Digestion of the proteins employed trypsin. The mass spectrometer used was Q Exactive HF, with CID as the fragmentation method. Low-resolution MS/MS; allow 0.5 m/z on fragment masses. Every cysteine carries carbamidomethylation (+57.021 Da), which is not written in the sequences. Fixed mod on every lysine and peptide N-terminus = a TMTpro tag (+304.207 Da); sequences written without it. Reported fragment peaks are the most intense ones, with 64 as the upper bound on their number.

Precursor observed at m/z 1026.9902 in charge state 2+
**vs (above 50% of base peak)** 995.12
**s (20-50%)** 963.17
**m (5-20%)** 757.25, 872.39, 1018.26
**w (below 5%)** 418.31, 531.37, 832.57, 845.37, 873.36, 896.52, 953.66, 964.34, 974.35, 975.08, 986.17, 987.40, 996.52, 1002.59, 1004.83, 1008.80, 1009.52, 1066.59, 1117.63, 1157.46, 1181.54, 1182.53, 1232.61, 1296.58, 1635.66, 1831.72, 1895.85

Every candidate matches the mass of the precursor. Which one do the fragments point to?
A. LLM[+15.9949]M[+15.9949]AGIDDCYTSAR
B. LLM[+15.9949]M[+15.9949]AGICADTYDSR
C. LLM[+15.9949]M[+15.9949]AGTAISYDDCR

A
Matched fragment ions of the b and y series: 12 for A, 8 for B and 6 for C.

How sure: high, 99%
Fragment ions:
ion	m/z
b1	418.31
b2	531.37
y6	757.25
y7	872.39
y7+i	873.36
b5	896.52
precursor-H2O²⁺	1018.26
b7	1066.59
y10	1157.46
b8	1181.54
b8+i	1182.53
b9	1296.58